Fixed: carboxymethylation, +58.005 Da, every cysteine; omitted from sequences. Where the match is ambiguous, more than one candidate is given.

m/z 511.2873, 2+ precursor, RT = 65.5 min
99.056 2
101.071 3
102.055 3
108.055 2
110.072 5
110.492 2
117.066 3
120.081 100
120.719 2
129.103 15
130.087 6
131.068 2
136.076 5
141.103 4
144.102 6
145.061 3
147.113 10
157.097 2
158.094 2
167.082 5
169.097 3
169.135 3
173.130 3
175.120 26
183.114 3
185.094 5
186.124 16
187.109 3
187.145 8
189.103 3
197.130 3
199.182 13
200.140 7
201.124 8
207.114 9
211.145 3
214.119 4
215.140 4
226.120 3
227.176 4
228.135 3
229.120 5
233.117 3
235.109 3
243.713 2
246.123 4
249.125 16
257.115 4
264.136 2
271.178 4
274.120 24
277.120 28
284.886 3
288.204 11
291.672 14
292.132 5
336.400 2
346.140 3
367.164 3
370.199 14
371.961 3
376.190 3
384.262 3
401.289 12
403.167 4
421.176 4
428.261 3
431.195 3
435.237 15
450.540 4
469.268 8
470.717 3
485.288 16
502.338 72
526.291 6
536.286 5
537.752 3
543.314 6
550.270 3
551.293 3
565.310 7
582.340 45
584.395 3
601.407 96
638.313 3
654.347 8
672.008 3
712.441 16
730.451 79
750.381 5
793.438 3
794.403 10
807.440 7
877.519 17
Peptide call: GSFEVTLLR - very strong, 99%
Chemical formula: C46H76N12O14
Theoretical neutral mass: 1020.5604 Da
Error: -0.3 ppm
Intensity explained: 63%
Bonds covered: 7 of 8
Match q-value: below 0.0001
Protein: Selenoprotein H (Selenoh, Q3UQA7)
Position in protein: 71-79
Species: Mus musculus
Precursor neutral mass: 1020.560 Da
Matched peaks: {"Imm-E": 102.055, "a2": 117.066, "Imm-F": 120.081, "b2": 145.061, "y1-NH3": 158.094, "VT-CO internal": 173.130, "y1": 175.120, "VT-H2O internal": 183.114, "TL-CO internal": 187.145, "TL-H2O internal": 197.130, "LL-CO internal": 199.182, "VT internal": 201.124, "SF-CO internal": 207.114, "TL internal": 215.140, "LL internal": 227.176, "EV internal": 229.120, "SF internal": 235.109, "FE-CO internal": 249.125, "a3": 264.136, "y2-NH3": 271.178, "b3-H2O": 274.120, "FE internal": 277.120, "y2": 288.204, "b3": 292.132, "FEV internal": 376.190, "y3-NH3": 384.262, "y3": 401.289, "b4-H2O": 403.167, "b4": 421.176, "y4": 502.338, "y5": 601.407, "y6-H2O": 712.441, "y6": 730.451, "y7": 877.519}

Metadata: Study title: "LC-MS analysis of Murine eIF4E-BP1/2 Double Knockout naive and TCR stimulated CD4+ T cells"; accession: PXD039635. This one is from Mus musculus. Sorted naive CD4+ T cells lysed in RIPA, run into a stacking gel band, reduced, alkylated, trypsin digested; nanoLC (C18, 3 h gradient) on Orbitrap Fusion, HCD. Recorded for this sample: material: CD4+ T cells. Proteolysis: trypsin. The spectra were recorded on Orbitrap Fusion.